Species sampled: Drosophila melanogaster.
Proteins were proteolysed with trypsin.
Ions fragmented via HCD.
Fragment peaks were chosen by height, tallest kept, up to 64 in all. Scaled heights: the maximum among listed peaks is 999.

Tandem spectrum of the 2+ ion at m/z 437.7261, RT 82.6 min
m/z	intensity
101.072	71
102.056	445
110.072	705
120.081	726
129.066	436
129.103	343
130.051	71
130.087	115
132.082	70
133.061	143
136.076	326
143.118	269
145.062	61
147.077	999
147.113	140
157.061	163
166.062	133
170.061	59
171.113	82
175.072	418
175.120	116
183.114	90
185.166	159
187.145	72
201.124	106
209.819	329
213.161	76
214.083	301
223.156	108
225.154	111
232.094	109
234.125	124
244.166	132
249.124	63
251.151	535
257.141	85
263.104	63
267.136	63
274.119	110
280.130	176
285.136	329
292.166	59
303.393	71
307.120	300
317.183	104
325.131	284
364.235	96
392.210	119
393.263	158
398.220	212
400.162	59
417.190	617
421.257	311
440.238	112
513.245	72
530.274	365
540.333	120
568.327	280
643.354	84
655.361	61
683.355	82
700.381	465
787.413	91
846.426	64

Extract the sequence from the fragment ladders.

Charge 2+ and m/z 437.7261 put the neutral mass of the precursor at 873.438 Da.

y series, read from the C-terminus, starting from water plus a proton (19.018):
y1 133.061: +114.043 = N
y2 280.130: +147.069 = F
y3 417.190: +137.060 = H
y4 530.274: +113.084 = L/I
y5 643.354: +113.080 = L/I
y6 700.381: +57.027 = G
y7 787.413: +87.032 = S
Gap between the last y ion and the whole peptide (MH+): 87.03 = S

b series, N-terminal end first, starting from the mass of a proton (1.007):
b2 175.072: +174.065 = a mass that would fit S + S
b3 232.094: +57.022 = G

The peptide comes out as SSGIIHFN, calculated mass 873.434 Da. The mass differences alone cannot distinguish L from I.

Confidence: 0.99
What each peak is:
133.061,y(1)
280.130,y(2)
417.190,y(3)
530.274,y(4)
643.354,y(5)
700.381,y(6)
787.413,y(7)
175.072,b(2)
232.094,b(3)
263.104,y(2)-NH3
400.162,y(3)-NH3
513.245,y(4)-NH3
683.355,y(6)-NH3
157.061,b(2)-H2O
214.083,b(3)-H2O
147.077,a(2)
143.118,GI-CO internal
145.062,SG internal
171.113,GI internal
223.156,IH-CO internal
251.151,IH internal
257.141,HF-CO internal
285.136,HF internal
364.235,IIH internal
398.220,IHF internal
421.257,GIIH internal
110.072,Imm-H
120.081,Imm-F